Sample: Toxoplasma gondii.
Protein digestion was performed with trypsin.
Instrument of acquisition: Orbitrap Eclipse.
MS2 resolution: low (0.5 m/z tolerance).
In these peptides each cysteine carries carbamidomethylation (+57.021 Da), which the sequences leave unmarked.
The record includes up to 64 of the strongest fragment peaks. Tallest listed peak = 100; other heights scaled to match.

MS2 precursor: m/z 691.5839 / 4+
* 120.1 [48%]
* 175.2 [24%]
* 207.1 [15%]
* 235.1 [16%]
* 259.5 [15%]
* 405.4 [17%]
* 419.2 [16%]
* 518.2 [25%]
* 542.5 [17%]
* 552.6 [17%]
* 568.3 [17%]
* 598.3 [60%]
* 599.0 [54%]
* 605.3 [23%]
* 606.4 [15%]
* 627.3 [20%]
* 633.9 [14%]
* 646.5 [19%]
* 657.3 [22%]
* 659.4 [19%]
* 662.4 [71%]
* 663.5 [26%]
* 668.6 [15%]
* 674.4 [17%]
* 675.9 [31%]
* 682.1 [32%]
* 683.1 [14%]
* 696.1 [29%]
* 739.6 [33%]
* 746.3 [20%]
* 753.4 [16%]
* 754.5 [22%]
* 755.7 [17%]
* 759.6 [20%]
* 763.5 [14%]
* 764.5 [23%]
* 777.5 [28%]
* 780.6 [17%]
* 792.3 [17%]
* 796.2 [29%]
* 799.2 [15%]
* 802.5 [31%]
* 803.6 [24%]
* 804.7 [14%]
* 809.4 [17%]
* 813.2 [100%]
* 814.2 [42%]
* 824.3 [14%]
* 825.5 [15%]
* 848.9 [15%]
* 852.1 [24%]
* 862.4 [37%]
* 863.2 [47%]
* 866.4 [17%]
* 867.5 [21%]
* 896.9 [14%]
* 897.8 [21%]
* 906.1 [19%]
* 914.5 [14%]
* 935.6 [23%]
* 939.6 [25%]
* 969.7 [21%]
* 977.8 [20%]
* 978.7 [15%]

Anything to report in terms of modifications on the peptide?
Yes. The peptide carries the following: oxidation on M23.

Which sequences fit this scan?
FSGGSSSLVGHRPAGGVAVSSGM[+15.9949]GSVEDR
Posterior probability: 0.99
Competing matches: nothing close

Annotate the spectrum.
- 175.2: y1
- 419.2: y3
- 518.2: y4
- 605.3: y5
- 662.4: y6
- 809.4: y7
- 405.4: y7(2+)
- 866.4: y8
- 235.1: b2
- 777.5: b17(2+)
- 813.2: b18(2+)
- 862.4: b19(2+)
- 906.1: b20(2+)
- 207.1: a2
- 120.1: Imm-F
- 663.5: y6 isotope